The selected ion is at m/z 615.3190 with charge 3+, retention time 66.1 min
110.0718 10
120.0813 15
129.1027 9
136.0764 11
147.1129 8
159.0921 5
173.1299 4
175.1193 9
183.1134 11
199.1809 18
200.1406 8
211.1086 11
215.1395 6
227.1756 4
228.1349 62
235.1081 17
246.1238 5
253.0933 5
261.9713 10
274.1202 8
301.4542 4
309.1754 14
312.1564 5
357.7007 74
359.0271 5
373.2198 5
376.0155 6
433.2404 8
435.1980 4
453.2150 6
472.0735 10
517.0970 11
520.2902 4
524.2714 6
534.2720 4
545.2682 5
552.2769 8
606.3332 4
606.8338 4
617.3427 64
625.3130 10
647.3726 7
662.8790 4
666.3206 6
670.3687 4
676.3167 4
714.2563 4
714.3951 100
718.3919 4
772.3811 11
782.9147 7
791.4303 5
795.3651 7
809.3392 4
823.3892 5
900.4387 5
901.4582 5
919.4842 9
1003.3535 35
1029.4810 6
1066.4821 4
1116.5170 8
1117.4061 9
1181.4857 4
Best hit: DFQEIHDKLEIISEK (confidence 0.90)
Mods: none
Molecular formula: C82H130N20O28
Calculated monoisotopic mass: 1842.9363 Da
Error: -0.6 ppm
Intensity explained: 12%
Backbone bonds with an ion: 5 of 14
Observed mass: 1842.935 Da
Explained peaks: y1 +K = 147.1129 | y6 = 718.3919 | y10^2 = 606.3332 | y11^2 +I = 662.8790 | y13^2 +QE = 791.4303 | y1-18 = 129.1027 | y13-17^2 = 782.9147 | a2 = 235.1081 | imm(H) = 110.0718 | imm(F) = 120.0813 | y10^2 iso1 = 606.8338
Probably mixed in: HDLSVNEEGSQTISAQK, charge 3, m/z 614.96; its peaks: b2 = 253.0933 | y4 = 433.2404 | b5 = 552.2769 | y6 = 647.3726 | b6 = 666.3206 | b7 = 795.3651 | y9 = 919.4842

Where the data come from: The sample was prepared from Danio rerio. Sample details: material: gastrointestinal tract. Digestion of the proteins employed trypsin. MS/MS on Q Exactive HF, fragmentation by HCD.